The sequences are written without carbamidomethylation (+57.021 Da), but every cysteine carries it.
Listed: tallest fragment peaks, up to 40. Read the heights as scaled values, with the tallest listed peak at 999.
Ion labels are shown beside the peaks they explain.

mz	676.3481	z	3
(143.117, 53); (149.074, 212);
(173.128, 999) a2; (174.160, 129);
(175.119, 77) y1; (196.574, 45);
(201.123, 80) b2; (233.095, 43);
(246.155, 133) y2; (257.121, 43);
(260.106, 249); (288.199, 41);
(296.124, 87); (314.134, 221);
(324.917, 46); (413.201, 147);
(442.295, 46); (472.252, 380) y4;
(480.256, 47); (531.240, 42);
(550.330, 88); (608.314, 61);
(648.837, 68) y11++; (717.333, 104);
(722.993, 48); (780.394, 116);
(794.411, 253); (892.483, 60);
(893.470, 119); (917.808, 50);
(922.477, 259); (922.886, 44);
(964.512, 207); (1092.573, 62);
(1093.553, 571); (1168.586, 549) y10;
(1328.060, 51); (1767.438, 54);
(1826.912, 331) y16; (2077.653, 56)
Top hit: SITDSNIKPELDEIPEAR
ID confidence: 90%
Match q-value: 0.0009
Source protein: SAM domain-containing protein (C32E12.1, P91122)
Protein's organism: Caenorhabditis elegans
Precursor neutral mass: 2026.022 Da
Residues whose order the peaks leave open: S1-I2, T3-I7, P9-I14, P15-E16

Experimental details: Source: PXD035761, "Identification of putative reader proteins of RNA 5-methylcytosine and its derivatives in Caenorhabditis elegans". Taxon: Caenorhabditis elegans. Conditions of this sample: material: whole worm lysate, RNA bait pulldown; time: gravid adult; medium: NGM plates with E. coli HB101. Proteins were proteolysed with trypsin. The instrument was Q Exactive. Fragment peaks have been charge-reduced to 1+ wherever their charge could be determined.